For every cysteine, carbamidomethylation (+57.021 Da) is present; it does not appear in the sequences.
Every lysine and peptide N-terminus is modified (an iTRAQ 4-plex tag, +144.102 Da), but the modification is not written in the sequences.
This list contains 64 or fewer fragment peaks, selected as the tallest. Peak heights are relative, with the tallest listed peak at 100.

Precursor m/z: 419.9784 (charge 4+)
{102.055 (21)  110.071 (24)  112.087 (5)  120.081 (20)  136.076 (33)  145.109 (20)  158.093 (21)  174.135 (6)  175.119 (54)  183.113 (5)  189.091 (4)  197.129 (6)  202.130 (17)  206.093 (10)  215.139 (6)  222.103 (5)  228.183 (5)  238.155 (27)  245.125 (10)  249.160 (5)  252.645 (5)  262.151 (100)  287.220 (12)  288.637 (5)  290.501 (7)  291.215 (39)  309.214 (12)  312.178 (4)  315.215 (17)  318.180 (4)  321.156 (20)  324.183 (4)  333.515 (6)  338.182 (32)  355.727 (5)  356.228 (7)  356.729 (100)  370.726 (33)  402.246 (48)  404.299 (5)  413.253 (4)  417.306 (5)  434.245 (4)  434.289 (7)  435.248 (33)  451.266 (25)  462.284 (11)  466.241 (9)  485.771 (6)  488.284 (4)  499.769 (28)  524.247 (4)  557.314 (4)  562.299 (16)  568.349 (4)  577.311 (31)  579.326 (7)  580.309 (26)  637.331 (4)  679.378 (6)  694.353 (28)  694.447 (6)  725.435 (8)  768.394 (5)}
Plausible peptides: {"KWHEEVEIYR": "almost certain, 99%"}
Chemical formula: C72[13C]6H117N19[15N]2O20; Mass error: -4.8 ppm; Explained intensity: 39%; Cleavages seen: 8 of 9; Source protein: Apolipoprotein A-I (APOA1, P15497); Observed mass: 1675.884 Da; Residues whose order the peaks leave open: W2-H3
Peak annotations: 175.119 (y1); 338.182 (y2); 451.266 (y3); 580.309 (y4); 679.378 (y5); 417.306 (b1); 370.726 (b3++); 435.248 (b4++); 290.501 (b4+++); 499.769 (b5++); 333.515 (b5+++); 158.093 (y1-NH3); 321.156 (y2-NH3); 562.299 (y4-H2O); 102.055 (immonium E); 110.071 (immonium H); 112.087 (immonium R-NH3); 136.076 (immonium Y); 145.109 (intact tag)

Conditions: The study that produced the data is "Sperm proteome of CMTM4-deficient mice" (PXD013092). Taxon: Mus musculus. Sample details: material: sperm; itraq mix: Cmtm4 knockout and wild type. Digestion protease: trypsin. Spectrometer: Q Exactive.